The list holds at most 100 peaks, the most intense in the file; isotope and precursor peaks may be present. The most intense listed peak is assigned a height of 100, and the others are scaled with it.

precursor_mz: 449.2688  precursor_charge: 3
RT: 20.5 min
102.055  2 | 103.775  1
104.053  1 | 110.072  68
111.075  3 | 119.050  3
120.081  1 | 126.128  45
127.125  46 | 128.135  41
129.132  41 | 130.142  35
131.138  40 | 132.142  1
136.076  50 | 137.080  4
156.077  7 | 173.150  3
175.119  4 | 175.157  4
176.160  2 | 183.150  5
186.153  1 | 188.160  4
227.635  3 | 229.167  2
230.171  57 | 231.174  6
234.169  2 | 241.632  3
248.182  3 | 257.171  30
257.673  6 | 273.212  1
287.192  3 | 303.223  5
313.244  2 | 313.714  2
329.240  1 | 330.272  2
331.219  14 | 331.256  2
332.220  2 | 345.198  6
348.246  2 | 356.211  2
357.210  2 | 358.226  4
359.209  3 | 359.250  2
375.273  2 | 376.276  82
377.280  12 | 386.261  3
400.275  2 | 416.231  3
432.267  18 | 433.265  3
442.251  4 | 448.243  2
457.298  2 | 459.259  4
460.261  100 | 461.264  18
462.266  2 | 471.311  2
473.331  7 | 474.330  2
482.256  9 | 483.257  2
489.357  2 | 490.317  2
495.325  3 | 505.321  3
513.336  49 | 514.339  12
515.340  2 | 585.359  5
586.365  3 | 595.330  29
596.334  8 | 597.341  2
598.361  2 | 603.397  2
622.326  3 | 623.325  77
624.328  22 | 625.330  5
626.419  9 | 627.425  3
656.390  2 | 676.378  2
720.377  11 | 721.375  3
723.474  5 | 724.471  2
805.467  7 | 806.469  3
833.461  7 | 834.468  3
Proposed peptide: (tmt)-TEYPLHK(tmt) - very high
Calculated monoisotopic mass: 1344.7807 Da
Bond coverage: 6 of 6
Protein match: Rabankyrin-5 (ANKFY1, Q9P2R3)
Protein's organism: Homo sapiens
Neutral mass: 1344.785 Da
Residues whose order the peaks leave open: none
Peak labels:
- E immonium, 102.055
- H immonium, 110.072
- H immonium 13C, 111.075
- tag reporter, 126.128
- tag reporter, 127.125
- tag reporter, 128.135
- tag reporter, 129.132
- tag reporter, 130.142
- tag reporter, 131.138
- tag reporter 13C, 132.142
- Y immonium, 136.076
- Y immonium 13C, 137.080
- intact tag, 230.171
- intact tag 13C, 231.174
- y2++, 257.171
- y2++ 13C, 257.673
- a1, 303.223
- y3++, 313.714
- b1, 331.219
- b1 13C, 332.220
- y1-NH3, 359.250
- y1, 376.276
- y1 13C, 377.280
- a2, 432.267
- b2-H2O, 442.251
- b2, 460.261
- b2 13C, 461.264
- b2 13C2, 462.266
- y2-H2O, 495.325
- y2, 513.336
- y2 13C, 514.339
- y2 13C2, 515.340
- a3, 595.330
- a3 13C, 596.334
- a3 13C2, 597.341
- b3, 623.325
- b3 13C, 624.328
- b3 13C2, 625.330
- y3, 626.419
- y3 13C, 627.425
- b4, 720.377
- b4 13C, 721.375
- y4, 723.474
- y4 13C, 724.471
- a5, 805.467
- a5 13C, 806.469
- b5, 833.461
- b5 13C, 834.468

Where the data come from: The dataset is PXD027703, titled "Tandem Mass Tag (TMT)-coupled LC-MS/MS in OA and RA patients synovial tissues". In terms of species, the sample is from Homo sapiens. The digest was prepared with trypsin. The mass spectrometer used was Q Exactive, with HCD as the fragmentation method.